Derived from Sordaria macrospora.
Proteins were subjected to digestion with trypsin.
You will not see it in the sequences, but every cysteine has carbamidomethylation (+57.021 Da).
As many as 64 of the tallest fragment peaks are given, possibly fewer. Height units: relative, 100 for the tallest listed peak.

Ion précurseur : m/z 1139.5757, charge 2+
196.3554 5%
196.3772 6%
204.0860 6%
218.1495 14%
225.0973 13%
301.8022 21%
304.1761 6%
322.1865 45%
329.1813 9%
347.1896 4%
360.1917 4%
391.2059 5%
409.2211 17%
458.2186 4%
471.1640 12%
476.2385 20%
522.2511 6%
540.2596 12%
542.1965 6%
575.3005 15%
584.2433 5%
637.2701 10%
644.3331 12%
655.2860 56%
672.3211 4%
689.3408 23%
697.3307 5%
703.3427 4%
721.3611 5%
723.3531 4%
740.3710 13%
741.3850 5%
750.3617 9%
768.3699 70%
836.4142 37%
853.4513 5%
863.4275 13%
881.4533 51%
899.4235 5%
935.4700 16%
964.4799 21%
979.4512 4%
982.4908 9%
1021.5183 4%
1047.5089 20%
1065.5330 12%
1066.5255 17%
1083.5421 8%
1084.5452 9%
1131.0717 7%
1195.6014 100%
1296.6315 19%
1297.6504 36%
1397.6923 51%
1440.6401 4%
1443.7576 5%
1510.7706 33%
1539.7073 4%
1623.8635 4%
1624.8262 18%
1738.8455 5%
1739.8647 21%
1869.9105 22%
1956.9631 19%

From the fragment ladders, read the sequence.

Given a precursor m/z of 1139.5757 and a charge of 2+, the neutral mass equals 2277.137 Da.

We read the y series from the C-terminus, starting from water plus a proton (19.018):
y2 218.1495: +199.1317 = a gap (could be A + K, in either order)
y3 347.1896: +129.0401 = E
y4 476.2385: +129.0489 = E
y5 575.3005: +99.0620 = V
y6 689.3408: +114.0403 = N
y7 836.4142: +147.0734 = F
y8 935.4700: +99.0558 = V
y10 1195.6014: +260.1314 = a gap (could be L/I + M(+15.99), or P + Y, in either order)
y11 1296.6315: +101.0301 = T
y12 1397.6923: +101.0608 = T
y13 1510.7706: +113.0783 = L/I
y14 1623.8635: +113.0929 = L/I
y ion 1956.9631: +333.0996 = a gap (could be M(+15.99) + W, in either order)
Final y -> MH+: 321.18 = an unresolved gap

Beginning at a proton (1.007), read the b ions from the N-terminus:
b ion 322.1865: +321.1792 = an unresolved gap
b ion 409.2211: +87.0346 = S
b ion 540.2596: +131.0385 = M
b ion 655.2860: +115.0264 = D
b ion 768.3699: +113.0839 = L/I
b ion 881.4533: +113.0834 = L/I
b ion 982.4908: +101.0375 = T
b ion 1083.5421: +101.0513 = T

The steps fix <321.1792>SMDLLTT<260.1314>VFNVEE<199.1317>, where a mass stands for residues that they leave open. Read L as L or I.

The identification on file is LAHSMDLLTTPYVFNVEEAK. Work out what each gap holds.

321.1792: LAH, 321.180 by calculation
260.1314: PY, 260.116 by calculation
199.1317: AK, 199.132 by calculation
Total: 2277.135 Da calculated, 2277.137 Da from the precursor.

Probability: 99%
Annotation:
y2: 218.1495
y3: 347.1896
y4: 476.2385
y5: 575.3005
y6: 689.3408
y7: 836.4142
y8: 935.4700
y10: 1195.6014
y11: 1296.6315
y12: 1397.6923
y13: 1510.7706
y14: 1623.8635
y16: 1869.9105
y17: 1956.9631
y18++: 1047.5089
b3: 322.1865
b4: 409.2211
b5: 540.2596
b6: 655.2860
b7: 768.3699
b8: 881.4533
b9: 982.4908
b10: 1083.5421
b19++: 1066.5255
y3-H2O: 329.1813
y4-H2O: 458.2186
y6-NH3: 672.3211
b3-H2O: 304.1761
b4-H2O: 391.2059
b5-H2O: 522.2511
b6-H2O: 637.2701
b7-H2O: 750.3617
b8-H2O: 863.4275
b9-H2O: 964.4799
b10-H2O: 1065.5330
a7: 740.3710
parent-NH3++: 1131.0717
internal-HS: 225.0973
internal-PYV: 360.1917
internal-HSMD: 471.1640
b10 M+1: 1084.5452